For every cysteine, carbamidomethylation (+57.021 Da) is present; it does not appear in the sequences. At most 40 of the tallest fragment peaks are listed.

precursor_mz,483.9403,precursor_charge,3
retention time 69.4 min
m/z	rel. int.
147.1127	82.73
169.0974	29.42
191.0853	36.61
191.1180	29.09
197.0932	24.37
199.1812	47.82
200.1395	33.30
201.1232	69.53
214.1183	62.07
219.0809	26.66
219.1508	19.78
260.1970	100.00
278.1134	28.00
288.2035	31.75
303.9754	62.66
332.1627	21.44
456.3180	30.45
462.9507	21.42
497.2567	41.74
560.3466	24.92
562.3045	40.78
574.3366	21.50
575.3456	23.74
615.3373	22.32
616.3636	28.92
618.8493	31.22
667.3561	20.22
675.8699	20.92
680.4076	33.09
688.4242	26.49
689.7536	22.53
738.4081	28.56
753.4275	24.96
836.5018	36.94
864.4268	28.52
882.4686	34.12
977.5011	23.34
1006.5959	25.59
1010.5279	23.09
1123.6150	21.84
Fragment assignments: 147.1127: y1, 260.1970: y2, 616.3636: y5, 753.4275: y6, 882.4686: y7, 1010.5279: y8, 1123.6150: y9, 562.3045: y9++, 618.8493: y10++, 675.8699: y11++, 214.1183: b2, 497.2567: y8-NH3++, 667.3561: y11-NH3++, 197.0932: b2-NH3
Proposed peptides: {"VNLLQEHLQDLK": 0.99}
Mods: none
Molecular formula: C64H108N18O20
Calculated mass: 1448.7987 Da
Mass error: +0.2 ppm
Share of listed intensity explained: 41%
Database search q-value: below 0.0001
Protein's organism: Bos taurus
Measured neutral mass: 1448.799 Da

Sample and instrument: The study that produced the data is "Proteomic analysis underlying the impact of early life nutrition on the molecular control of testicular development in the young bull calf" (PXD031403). The sample was taken from Bos taurus. Sample conditions: material: testes parenchyma. Digestion protease: trypsin. The peptide ions were fragmented by HCD; the mass spectrometer was Q Exactive.